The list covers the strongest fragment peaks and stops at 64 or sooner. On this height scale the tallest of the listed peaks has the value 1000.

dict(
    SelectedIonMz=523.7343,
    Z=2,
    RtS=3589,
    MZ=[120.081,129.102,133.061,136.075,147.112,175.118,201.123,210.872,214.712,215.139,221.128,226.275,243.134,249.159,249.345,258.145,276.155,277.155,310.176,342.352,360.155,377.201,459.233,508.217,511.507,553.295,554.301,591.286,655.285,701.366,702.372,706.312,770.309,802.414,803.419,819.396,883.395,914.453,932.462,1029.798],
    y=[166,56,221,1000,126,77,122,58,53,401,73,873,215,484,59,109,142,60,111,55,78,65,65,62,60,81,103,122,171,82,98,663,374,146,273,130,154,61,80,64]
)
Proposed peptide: YLDFM[Oxidation]EGR 0.99
Modifications: oxidation on M5 | Chemical formula: C46H67N11O15S | Monoisotopic mass: 1045.4539 Da | Share of listed intensity explained: 47% | Residues the ladder does not order: M5-G7
Peak labels: 175.118 y1, 508.217 y4, 655.285 y5, 770.309 y6, 883.395 y7, 277.155 b2, 591.286 y5-64, 706.312 y6-64, 819.396 y7-64, 249.159 a2, 120.081 imm F, 136.075 imm Y

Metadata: The study's record names Synechocystis sp. PCC 6803 and Chlamydomonas reinhardtii. Sample conditions: extract: co-immunoprecipitation eluate, in-gel trypsin digest. The protease used was trypsin. The technique used to fragment the peptides was HCD.